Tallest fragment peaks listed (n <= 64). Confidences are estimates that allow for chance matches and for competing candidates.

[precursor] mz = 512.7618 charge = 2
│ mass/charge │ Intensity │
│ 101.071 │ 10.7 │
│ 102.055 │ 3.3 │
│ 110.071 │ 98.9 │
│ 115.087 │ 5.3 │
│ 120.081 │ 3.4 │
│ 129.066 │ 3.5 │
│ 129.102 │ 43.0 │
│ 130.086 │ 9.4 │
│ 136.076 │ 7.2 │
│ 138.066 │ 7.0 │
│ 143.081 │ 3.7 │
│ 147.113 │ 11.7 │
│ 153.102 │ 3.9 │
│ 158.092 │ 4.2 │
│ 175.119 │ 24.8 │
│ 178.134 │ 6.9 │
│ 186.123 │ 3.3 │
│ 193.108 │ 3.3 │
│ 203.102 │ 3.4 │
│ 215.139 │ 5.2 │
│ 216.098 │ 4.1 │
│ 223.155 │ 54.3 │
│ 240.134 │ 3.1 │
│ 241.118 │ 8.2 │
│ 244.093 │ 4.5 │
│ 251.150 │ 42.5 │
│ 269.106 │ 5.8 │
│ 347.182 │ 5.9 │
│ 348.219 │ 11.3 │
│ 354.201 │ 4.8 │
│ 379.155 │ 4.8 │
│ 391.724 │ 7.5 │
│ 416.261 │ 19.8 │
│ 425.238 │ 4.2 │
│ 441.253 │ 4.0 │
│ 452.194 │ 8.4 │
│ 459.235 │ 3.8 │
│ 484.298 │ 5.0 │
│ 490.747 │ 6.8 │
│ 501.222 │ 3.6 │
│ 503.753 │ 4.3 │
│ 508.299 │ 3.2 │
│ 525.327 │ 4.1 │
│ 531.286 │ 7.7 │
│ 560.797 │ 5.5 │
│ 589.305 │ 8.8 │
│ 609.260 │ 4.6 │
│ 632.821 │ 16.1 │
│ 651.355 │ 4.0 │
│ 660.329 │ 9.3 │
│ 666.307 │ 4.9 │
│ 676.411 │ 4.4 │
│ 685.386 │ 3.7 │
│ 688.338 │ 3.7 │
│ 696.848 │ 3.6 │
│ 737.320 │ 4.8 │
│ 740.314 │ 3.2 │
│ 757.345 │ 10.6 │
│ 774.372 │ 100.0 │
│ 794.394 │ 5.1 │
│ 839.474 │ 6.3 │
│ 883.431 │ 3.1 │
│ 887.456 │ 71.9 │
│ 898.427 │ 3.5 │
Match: HLNEDQLR (prob. 0.99)
Chemical formula: C42H69N15O15
Explained intensity: 63%
Bonds covered: 7 of 7
Measured neutral mass: 1023.509 Da
Ion assignments: y(6) 774.37, imm. H 110.07, y(7) 887.46, a(2) 223.16, b(2) 251.15, y(1) 175.12, y(3) 416.26, imm. Q 101.07, y(6)-NH3 757.35, y(5) 660.33, y(4) 531.29, b(3)-H2O 347.18, b(6) 737.32, b(5) 609.26, internal-NE 244.09, precursor-H2O++ 503.75, y(1)-NH3 158.09, internal-NE-CO 216.10, imm. E 102.06

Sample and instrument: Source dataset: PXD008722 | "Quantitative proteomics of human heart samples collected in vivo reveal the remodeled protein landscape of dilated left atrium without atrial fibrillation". Sample: Homo sapiens. Conditions of this sample: material: right atrium biopsy; clinical group: mitral valve regurgitation; fraction: 1. The proteins were cleaved with trypsin. Tandem mass spectra were obtained on Q Exactive by means of HCD fragmentation.